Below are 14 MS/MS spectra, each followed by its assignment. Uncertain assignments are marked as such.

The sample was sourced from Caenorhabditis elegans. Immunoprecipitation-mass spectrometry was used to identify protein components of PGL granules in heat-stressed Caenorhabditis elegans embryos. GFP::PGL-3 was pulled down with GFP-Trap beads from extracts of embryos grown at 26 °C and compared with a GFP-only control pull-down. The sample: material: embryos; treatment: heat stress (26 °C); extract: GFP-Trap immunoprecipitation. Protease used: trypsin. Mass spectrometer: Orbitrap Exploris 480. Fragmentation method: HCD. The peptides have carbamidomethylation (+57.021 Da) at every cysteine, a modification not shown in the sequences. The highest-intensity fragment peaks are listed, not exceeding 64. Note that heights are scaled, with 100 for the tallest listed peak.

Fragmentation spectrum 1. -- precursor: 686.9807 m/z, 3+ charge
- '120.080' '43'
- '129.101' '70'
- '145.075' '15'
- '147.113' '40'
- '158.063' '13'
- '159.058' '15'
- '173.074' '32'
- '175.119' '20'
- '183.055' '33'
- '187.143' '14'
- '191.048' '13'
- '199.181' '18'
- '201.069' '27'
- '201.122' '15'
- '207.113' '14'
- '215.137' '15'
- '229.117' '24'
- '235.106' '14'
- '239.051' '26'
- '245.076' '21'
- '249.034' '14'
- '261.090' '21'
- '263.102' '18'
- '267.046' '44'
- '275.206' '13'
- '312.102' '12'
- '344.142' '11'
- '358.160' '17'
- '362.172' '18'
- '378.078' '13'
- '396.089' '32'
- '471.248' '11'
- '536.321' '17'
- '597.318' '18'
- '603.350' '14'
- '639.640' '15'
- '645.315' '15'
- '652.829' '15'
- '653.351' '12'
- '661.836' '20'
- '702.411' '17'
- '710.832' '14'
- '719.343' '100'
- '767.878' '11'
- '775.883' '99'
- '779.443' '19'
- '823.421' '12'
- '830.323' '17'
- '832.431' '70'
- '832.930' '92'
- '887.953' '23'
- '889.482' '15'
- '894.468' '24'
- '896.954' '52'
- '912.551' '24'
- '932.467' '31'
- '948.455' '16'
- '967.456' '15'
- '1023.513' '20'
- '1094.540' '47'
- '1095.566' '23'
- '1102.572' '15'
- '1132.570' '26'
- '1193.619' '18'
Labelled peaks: no assignments
Possible identities: unassigned

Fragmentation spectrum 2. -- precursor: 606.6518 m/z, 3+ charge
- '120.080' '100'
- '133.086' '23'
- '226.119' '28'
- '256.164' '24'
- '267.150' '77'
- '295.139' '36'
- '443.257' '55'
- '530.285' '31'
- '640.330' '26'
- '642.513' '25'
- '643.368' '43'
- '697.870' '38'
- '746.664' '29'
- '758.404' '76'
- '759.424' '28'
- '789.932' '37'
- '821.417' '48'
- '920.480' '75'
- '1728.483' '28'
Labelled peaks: 120.080 (imm. F), 758.404 (y7+), 443.257 (y4+), 643.368 (y6+), 530.285 (y5+), 256.164 (b3+)
Possible identities:
1. AALFFNPDALDLSPQAK, probability 0.90
Precursor mass error: -1.3 ppm

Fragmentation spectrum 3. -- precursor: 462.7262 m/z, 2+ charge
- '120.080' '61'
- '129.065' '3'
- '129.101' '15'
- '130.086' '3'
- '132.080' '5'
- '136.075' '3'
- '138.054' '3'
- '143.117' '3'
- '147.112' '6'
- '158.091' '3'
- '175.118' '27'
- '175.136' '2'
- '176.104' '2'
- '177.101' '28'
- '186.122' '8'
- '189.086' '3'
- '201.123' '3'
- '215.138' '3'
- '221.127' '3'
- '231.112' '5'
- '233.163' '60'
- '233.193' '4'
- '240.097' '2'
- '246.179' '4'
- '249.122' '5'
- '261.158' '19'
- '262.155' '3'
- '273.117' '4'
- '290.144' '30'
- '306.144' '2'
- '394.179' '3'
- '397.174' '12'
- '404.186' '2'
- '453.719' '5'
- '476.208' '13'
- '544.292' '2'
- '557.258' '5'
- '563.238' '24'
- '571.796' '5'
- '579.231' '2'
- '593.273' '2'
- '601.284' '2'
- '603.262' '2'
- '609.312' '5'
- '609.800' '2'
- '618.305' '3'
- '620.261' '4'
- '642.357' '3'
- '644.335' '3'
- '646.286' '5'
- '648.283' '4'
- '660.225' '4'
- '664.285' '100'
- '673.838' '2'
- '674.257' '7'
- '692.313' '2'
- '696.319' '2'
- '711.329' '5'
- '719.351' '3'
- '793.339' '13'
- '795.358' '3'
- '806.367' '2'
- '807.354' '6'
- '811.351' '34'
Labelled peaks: 664.285 (y6+), 120.080 (imm. F), 233.163 (a2+), 811.351 (y7+), 290.144 (y2+), 175.118 (y1+), 563.238 (y5+), 261.158 (b2+), 476.208 (y4+), 793.339 (y7-H2O+), 397.174 (y7-H2O++), 453.719 (precursor-H2O++), 231.112 (internal-FT-H2O), 249.122 (internal-FT), 273.117 (y2-NH3+), 221.127 (internal-FT-CO), 158.091 (y1-NH3+), 189.086 (internal-TS)
Possible identities:
1. IFTSGEDR, probability 0.95
Precursor mass error: +3.2 ppm; Species: Caenorhabditis elegans

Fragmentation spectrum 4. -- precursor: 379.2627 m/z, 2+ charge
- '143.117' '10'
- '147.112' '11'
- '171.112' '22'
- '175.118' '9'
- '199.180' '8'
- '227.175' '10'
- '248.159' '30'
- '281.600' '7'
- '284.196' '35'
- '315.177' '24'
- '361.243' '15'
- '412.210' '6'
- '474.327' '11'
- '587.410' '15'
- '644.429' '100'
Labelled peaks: 644.429 (y6+), 284.196 (b3+), 248.159 (y2+), 171.112 (b2+), 361.243 (y3+), 587.410 (y5+), 474.327 (y4+), 147.112 (y1+), 227.175 (internal-LL), 143.117 (a2+), 199.180 (internal-LL-CO)
Possible identities:
1. IGLLITK, probability 0.95
Precursor mass error: -0.1 ppm; Species: Caenorhabditis elegans

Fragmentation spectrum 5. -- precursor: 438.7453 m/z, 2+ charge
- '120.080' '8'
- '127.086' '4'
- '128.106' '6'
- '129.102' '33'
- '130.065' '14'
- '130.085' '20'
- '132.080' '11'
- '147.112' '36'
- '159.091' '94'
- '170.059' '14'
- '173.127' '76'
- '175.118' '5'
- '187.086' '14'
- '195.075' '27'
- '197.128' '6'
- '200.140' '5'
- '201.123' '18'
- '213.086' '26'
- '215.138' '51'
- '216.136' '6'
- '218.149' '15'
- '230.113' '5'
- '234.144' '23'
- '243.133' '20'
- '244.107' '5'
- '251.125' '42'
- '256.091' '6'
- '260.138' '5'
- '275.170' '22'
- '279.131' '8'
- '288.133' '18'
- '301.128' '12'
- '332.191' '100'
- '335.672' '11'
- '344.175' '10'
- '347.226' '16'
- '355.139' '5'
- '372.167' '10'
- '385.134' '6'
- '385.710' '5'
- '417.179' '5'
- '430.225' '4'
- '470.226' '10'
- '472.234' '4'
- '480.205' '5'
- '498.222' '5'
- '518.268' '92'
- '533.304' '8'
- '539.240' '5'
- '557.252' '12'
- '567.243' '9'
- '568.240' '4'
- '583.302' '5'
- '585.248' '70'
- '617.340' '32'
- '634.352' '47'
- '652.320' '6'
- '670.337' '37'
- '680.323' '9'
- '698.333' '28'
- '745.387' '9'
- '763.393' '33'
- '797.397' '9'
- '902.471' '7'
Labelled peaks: 159.091 (imm. W), 215.138 (a2+), 634.352 (y5+), 147.112 (y1+), 763.393 (y6+), 129.102 (y1-H2O+), 234.144 (y2+), 243.133 (b2+), 130.085 (y1-NH3+), 347.226 (y3+), 344.175 (b3+), 745.387 (y6-H2O+), 533.304 (y4+), 216.136 (y2-H2O+), 430.225 (precursor-NH3++)
Possible identities:
1. LETWISK, probability 0.95
Precursor mass error: +0.9 ppm; Species: Caenorhabditis elegans

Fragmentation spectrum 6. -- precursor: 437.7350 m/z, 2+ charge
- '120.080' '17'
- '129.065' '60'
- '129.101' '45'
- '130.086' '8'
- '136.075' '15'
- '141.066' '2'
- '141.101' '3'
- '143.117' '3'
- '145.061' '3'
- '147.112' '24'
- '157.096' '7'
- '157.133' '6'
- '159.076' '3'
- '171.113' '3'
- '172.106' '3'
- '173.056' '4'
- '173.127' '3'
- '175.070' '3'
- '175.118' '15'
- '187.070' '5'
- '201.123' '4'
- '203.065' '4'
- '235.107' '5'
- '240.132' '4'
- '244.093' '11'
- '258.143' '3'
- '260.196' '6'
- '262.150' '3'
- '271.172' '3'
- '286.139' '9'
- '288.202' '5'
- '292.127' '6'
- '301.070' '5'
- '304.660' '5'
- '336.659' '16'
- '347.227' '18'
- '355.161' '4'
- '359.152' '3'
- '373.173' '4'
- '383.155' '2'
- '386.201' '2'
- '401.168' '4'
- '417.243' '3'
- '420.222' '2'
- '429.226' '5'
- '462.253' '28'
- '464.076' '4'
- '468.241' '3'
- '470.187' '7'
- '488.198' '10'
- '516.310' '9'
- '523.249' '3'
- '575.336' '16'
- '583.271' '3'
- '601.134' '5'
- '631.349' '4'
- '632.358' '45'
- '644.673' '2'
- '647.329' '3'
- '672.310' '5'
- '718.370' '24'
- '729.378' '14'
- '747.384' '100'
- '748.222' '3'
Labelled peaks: 129.101 (a2+), 718.370 (y6+), 175.118 (y1+), 516.310 (y4+), 157.096 (b2+), 429.226 (precursor-NH3++), 288.202 (y2+), 359.152 (b4+), 417.243 (y3+), 271.172 (y2-NH3+)
Possible identities:
1. GVSDVEIR, probability 0.85
2. another sequence or form, probability 0.15
Precursor mass error: -0.2 ppm; Species: Caenorhabditis elegans

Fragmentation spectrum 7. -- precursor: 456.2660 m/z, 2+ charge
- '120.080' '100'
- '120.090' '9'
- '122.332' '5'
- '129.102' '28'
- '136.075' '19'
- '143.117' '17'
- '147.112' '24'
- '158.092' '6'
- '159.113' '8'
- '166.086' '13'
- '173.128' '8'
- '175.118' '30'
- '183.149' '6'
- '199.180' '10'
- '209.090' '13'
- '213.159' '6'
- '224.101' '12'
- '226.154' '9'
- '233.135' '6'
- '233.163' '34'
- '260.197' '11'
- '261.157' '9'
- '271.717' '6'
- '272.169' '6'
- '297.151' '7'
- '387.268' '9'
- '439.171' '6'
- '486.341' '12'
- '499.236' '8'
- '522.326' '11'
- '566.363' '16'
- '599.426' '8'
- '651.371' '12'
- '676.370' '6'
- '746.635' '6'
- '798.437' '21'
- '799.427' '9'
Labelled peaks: 120.080 (imm. F), 233.163 (a2+), 129.102 (y1-H2O+), 147.112 (y1+), 798.437 (y6+), 136.075 (imm. Y), 651.371 (y5+), 522.326 (y4+), 260.197 (y2+), 261.157 (b2+)
Possible identities:
1. IFEVYLK, probability 0.85
2. another sequence or form, probability 0.15
Precursor mass error: +1.1 ppm

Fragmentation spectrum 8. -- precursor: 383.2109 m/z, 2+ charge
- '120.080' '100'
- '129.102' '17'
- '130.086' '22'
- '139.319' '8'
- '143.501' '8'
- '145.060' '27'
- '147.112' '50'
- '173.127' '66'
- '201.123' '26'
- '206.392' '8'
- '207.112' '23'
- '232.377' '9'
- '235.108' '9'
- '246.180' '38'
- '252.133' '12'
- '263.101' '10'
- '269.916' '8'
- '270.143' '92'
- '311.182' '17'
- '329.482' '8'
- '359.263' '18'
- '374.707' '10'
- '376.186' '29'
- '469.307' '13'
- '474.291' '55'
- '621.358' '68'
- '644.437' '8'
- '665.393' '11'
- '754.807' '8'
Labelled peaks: 120.080 (imm. F), 621.358 (y5+), 474.291 (y4+), 147.112 (y1+), 246.180 (y2+), 376.186 (internal-FDI), 145.060 (b2+), 207.112 (internal-SF-CO), 130.086 (y1-NH3+), 359.263 (y3+), 311.182 (y5++), 129.102 (y1-H2O+), 263.101 (internal-FD), 235.108 (internal-SF)
Possible identities:
1. GSFDIVK, probability 0.90
Precursor mass error: +0.5 ppm; Species: Caenorhabditis elegans

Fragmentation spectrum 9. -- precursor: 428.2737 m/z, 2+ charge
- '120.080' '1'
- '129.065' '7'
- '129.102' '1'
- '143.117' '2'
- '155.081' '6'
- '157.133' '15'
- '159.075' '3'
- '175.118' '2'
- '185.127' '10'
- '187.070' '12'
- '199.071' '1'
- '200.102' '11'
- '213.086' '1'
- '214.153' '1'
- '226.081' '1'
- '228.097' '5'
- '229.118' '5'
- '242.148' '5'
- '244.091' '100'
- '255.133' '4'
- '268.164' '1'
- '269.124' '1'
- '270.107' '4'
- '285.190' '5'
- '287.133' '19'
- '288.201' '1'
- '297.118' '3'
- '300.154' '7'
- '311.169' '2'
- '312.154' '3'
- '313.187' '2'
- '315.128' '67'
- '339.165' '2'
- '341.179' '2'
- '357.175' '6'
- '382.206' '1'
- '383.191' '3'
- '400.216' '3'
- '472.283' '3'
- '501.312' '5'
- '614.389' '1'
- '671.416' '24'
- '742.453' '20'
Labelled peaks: 742.453 (y7+), 242.148 (b3+), 501.312 (y4+), 175.118 (y1+), 143.117 (a2+), 288.201 (y2+), 614.389 (y5+), 214.153 (a3+)
Possible identities:
1. LGAINVLR, probability 0.55
2. another sequence or form, probability 0.45

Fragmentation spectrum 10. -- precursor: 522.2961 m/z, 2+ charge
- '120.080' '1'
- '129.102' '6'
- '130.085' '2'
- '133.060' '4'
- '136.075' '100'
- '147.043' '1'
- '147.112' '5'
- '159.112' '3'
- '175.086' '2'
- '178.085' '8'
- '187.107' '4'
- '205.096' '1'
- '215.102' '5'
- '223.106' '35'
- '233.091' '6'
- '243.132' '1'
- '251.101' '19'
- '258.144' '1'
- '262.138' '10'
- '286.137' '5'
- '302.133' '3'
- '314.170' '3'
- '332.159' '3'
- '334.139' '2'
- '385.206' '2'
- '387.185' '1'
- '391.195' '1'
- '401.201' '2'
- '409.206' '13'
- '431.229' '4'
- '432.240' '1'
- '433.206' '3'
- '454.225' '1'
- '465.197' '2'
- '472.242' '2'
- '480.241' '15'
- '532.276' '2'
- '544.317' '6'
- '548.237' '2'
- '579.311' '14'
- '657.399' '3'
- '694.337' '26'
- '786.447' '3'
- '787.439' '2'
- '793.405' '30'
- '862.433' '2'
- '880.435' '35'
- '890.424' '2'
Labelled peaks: 544.317 (y5+), 431.229 (y4+), 786.447 (y7+), 657.399 (y6+), 385.206 (y7-NH3++), 387.185 (b4+), 258.144 (b3+)
Possible identities:
1. SGIEILGAQR, probability 0.65
2. another sequence or form, probability 0.35

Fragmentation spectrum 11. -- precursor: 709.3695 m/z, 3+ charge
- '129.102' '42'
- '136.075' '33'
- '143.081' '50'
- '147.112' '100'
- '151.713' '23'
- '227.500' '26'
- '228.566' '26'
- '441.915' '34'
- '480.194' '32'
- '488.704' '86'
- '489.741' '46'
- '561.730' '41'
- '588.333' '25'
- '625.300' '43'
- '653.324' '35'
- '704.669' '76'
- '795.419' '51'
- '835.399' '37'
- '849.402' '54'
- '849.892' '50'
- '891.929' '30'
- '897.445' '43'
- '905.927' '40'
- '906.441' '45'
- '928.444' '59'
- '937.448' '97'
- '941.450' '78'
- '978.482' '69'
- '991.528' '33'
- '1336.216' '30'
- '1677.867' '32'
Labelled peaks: no assignments
Possible identities: unassigned

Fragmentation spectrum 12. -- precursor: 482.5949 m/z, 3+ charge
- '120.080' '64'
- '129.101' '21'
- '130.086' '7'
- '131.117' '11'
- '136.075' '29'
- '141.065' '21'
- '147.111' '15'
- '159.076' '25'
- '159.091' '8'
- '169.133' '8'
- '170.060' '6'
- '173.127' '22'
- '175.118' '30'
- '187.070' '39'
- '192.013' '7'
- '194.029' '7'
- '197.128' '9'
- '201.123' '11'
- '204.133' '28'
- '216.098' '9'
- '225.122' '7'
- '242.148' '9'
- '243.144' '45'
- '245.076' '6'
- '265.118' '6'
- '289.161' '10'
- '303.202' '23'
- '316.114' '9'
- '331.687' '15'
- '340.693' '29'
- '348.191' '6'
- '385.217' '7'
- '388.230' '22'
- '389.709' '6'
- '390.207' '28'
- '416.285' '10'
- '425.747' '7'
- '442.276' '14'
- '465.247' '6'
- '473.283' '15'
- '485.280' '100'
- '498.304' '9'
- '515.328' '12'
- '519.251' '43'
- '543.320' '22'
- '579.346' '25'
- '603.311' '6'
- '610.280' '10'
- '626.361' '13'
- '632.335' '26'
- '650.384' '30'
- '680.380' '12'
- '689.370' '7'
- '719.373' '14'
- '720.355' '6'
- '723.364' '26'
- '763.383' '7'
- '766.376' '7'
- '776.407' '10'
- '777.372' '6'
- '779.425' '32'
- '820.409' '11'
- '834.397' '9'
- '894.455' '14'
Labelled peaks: 519.251 (y4+), 175.118 (y1+), 390.207 (y3+), 632.335 (y5+), 719.373 (y6+), 626.361 (b5+), 820.409 (y7+), 498.304 (b4+), 385.217 (b3+)
Possible identities:
1. IRDLQTSLESQR, probability 0.99
Precursor mass error: -0.4 ppm; Species: Caenorhabditis elegans

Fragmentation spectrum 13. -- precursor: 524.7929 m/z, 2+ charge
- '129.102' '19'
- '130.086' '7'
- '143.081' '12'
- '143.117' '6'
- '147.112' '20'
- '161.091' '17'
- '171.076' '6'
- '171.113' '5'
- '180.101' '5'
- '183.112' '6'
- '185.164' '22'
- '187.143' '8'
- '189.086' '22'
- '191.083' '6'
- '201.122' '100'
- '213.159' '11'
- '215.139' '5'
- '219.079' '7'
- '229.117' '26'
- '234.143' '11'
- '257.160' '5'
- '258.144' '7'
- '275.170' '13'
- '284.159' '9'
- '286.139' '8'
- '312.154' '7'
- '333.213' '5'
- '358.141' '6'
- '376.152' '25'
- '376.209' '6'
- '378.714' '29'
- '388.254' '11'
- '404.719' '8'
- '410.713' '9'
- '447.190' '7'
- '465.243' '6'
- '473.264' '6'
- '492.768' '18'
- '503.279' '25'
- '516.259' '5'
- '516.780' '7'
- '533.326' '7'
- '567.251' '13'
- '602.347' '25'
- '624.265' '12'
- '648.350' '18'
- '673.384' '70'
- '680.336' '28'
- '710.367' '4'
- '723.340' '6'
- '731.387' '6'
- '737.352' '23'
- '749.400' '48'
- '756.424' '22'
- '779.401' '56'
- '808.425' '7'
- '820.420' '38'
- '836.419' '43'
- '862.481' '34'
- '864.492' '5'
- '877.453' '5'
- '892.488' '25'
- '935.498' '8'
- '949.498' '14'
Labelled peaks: no assignments
Possible identities: no peptide assigned

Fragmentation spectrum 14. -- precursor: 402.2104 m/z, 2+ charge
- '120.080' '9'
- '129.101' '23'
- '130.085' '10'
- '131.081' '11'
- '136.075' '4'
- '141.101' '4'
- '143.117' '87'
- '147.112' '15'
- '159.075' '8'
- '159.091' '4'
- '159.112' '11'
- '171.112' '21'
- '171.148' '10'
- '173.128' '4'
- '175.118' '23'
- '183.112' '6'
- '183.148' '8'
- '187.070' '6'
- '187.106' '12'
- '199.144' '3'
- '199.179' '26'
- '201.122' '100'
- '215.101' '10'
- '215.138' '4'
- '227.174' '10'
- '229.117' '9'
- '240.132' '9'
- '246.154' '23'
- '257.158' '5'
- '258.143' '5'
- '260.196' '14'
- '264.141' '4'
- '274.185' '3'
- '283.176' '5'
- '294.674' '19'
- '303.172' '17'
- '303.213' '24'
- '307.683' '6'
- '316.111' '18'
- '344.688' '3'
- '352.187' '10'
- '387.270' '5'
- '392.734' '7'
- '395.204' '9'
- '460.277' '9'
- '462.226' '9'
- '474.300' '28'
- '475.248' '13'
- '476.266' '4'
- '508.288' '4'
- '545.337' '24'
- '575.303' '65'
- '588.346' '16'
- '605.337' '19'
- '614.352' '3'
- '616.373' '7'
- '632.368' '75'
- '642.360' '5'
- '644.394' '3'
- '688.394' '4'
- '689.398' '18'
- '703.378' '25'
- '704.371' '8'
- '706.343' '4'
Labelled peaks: 201.122 (a2+), 575.303 (y5+), 129.101 (y1-H2O+), 316.111 (internal-DAE), 147.112 (y1+), 260.196 (y2+), 130.085 (y1-NH3+), 460.277 (y4+), 229.117 (b2+), 688.394 (y6+)
Possible identities:
1. DLDAELK, probability 0.80
2. another sequence or form, probability 0.20